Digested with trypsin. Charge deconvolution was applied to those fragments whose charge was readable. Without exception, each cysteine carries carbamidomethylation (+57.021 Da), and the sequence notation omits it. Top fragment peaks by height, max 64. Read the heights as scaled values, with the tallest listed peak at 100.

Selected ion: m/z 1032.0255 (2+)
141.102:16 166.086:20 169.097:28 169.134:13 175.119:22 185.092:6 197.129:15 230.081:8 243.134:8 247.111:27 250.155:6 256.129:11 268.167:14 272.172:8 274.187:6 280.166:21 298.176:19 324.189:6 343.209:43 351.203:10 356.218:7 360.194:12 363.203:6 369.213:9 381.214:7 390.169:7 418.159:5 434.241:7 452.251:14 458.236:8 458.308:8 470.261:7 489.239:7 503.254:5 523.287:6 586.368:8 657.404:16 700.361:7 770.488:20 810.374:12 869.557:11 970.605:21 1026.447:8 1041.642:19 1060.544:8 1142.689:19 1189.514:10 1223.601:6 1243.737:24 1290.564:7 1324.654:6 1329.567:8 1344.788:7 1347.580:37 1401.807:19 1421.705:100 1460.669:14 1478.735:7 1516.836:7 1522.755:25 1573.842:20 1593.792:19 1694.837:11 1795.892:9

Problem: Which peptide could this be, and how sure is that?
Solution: APVTTATPTYNFVLEDAPR
ID confidence: almost certain, 99%
Could also be: nothing close

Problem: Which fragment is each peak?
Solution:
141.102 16 a2
166.086 20 none
169.097 28 b2
169.134 13 PV-CO internal
175.119 22 y1
185.092 6 none
197.129 15 PV internal
230.081 8 none
243.134 8 LE internal
247.111 27 none
250.155 6 b3-H2O
256.129 11 none
268.167 14 b3
272.172 8 y2
274.187 6 none
280.166 21 PVT-H2O internal
298.176 19 PVT internal
324.189 6 none
343.209 43 y3
351.203 10 b4-H2O
356.218 7 none
360.194 12 none
363.203 6 none
369.213 9 b4
381.214 7 none
390.169 7 none
418.159 5 none
434.241 7 none
452.251 14 b5-H2O
458.236 8 y4
458.308 8 none
470.261 7 b5
489.239 7 none
503.254 5 none
523.287 6 b6-H2O
586.368 8 none
657.404 16 none
700.361 7 y6
770.488 20 none
810.374 12 none
869.557 11 none
970.605 21 none
1026.447 8 none
1041.642 19 none
1060.544 8 y9
1142.689 19 none
1189.514 10 none
1223.601 6 y10
1243.737 24 none
1290.564 7 none
1324.654 6 y11
1329.567 8 none
1344.788 7 none
1347.580 37 none
1401.807 19 none
1421.705 100 y12
1460.669 14 none
1478.735 7 none
1516.836 7 none
1522.755 25 y13
1573.842 20 none
1593.792 19 y14
1694.837 11 y15
1795.892 9 y16